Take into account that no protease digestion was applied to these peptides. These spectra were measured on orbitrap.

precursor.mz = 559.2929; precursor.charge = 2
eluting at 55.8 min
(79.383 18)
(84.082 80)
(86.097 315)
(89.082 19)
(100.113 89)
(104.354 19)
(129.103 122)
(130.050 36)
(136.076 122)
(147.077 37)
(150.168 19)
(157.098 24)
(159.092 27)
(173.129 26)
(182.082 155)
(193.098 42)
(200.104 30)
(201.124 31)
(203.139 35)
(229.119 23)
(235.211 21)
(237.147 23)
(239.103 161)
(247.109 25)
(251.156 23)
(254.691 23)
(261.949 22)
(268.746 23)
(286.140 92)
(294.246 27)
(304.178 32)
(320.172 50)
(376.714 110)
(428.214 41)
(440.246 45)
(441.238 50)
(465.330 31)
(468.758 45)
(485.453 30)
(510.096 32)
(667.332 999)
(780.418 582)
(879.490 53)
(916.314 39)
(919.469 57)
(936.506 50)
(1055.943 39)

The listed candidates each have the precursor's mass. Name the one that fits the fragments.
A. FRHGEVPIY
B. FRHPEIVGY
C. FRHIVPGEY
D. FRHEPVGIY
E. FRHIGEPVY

Option B. A count of matched b and y ions gives 5 for A, 10 for B, 5 for C, 6 for D and 5 for E.

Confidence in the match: 0.99
Peak identities: imm. L/I 86.097; internal-VG-CO 129.103; imm. Y 136.076; internal-VG 157.098; y1 182.082; y2 239.103; b2 304.178; b7(2+) 440.246; b3 441.238; b8(2+) 468.758; b5 667.332; b6 780.418; b7 879.490; b8 936.506